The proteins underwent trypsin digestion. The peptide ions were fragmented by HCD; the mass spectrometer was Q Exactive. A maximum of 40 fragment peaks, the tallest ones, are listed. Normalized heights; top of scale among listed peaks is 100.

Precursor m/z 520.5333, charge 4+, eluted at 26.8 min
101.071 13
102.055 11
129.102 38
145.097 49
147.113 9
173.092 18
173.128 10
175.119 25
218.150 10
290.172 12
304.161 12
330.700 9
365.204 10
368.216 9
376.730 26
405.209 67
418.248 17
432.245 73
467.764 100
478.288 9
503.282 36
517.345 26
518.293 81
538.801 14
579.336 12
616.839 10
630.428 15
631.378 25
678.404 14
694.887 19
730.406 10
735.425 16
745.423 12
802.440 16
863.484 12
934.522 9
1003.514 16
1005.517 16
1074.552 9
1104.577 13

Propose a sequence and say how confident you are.
1) RAHLTVGQAAAGGSGNLLTER | 99%

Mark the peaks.
- imm Q, 101.071
- imm E, 102.055
- y1, 175.119
- b5++, 290.172
- y2, 304.161
- b6-H2O++, 330.700
- b3, 365.204
- b7++, 368.216
- y3, 405.209
- b8++, 432.245
- b9++, 467.764
- b4, 478.288
- b10++, 503.282
- y4, 518.293
- b11++, 538.801
- b5, 579.336
- y5, 631.378
- b6, 678.404
- b7, 735.425
- y6, 745.423
- y7, 802.440
- b8, 863.484
- b9, 934.522
- y10, 1003.514
- y11, 1074.552